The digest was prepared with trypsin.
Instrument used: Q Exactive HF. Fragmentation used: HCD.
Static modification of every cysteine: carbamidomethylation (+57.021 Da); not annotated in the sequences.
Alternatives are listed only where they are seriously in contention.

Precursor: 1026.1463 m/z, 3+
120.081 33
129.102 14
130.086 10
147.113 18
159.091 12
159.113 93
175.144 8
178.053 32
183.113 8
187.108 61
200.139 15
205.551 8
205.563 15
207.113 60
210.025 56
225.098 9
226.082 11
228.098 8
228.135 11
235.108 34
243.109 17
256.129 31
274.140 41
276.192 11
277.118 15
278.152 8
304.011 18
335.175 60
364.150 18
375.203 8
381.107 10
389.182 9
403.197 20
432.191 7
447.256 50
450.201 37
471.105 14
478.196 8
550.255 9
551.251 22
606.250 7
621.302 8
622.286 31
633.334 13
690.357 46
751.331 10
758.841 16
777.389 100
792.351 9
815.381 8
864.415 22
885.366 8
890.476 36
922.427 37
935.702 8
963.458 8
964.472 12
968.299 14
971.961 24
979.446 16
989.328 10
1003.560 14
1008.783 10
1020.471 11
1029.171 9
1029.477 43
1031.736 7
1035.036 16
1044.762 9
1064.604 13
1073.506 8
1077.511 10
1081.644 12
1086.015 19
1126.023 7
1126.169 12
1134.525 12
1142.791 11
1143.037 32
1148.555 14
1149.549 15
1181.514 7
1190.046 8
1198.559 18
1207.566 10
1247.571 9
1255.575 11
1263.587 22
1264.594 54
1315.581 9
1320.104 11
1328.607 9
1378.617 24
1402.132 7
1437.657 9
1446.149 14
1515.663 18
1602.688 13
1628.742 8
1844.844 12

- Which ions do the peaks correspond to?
  147.113,y1
278.152,y2
335.175,y3
450.201,y4
551.251,y5
622.286,y6
751.331,y7
864.415,y8
979.446,y9
1149.549,y11
1263.587,y12
1378.617,y13
1515.663,y14
1628.742,y15
922.427,y17 2+
971.961,y18 2+
1029.477,y19 2+
1086.015,y20 2+
1143.037,y21 2+
1328.607,y24 2+
1402.132,y25 2+
187.108,b2
274.140,b3
550.255,b5
792.351,b7
129.102,y1-H2O
130.086,y1-NH3
432.191,y4-H2O
963.458,y18-NH3 2+
1077.511,y20-NH3 2+
1198.559,y22-NH3 2+
1255.575,y23-NH3 2+
1320.104,y24-NH3 2+
256.129,b3-H2O
403.197,b4-H2O
159.113,a2
1020.471,precursor-NH3 3+
200.139,internal NI-CO
207.113,internal SF-CO
228.135,internal NI
235.108,internal SF
243.109,internal NQ
277.118,internal FE
364.150,internal SFE
478.196,internal SFEN
120.081,Imm-F

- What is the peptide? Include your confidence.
  SVSFENQNIDVSQLHDNGIDLEATN(+0.98)GMK (prob. 99%)